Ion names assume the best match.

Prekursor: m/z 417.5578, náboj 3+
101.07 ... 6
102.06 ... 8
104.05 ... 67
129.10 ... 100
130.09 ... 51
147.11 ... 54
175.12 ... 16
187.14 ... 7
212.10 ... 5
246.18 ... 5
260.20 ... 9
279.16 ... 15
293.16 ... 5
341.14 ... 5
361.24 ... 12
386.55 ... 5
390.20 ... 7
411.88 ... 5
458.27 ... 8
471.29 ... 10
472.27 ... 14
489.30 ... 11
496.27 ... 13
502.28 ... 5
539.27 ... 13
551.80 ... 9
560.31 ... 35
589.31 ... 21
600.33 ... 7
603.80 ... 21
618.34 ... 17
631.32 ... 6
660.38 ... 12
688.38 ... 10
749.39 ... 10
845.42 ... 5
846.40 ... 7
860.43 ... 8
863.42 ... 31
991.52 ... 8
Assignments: [(147.11, "y(1) +K"), (260.20, "y(2) +I"), (361.24, "y(3) +T"), (489.30, "y(4) +Q"), (618.34, "y(5) +E"), (749.39, "y(6) +M"), (863.42, "y(7) +N"), (991.52, "y(8) +K"), (496.27, "y(8)²⁺"), (560.31, "y(9)²⁺ +K"), (502.28, "b(4)"), (129.10, "y(1)-H2O"), (130.09, "y(1)-NH3"), (471.29, "y(4)-H2O"), (472.27, "y(4)-NH3"), (600.33, "y(5)-H2O"), (845.42, "y(7)-H2O"), (846.40, "y(7)-NH3"), (551.80, "y(9)-NH3²⁺"), (411.88, "parent-NH3³⁺"), (101.07, "Imm-Q"), (102.06, "Imm-E"), (104.05, "Imm-M")]
Likeliest peptide: MKKNMEQTIK - very strong, 99%
Modifications: none; Calculated monoisotopic mass: 1249.6523 Da; Precursor error: -0.6 ppm; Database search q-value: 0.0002; Observed mass: 1249.652 Da

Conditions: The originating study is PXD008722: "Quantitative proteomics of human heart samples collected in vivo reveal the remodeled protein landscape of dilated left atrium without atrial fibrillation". Sample source (organism): Homo sapiens. The peptides come from proteins digested with trypsin. The instrument was Q Exactive, and the fragmentation method was HCD.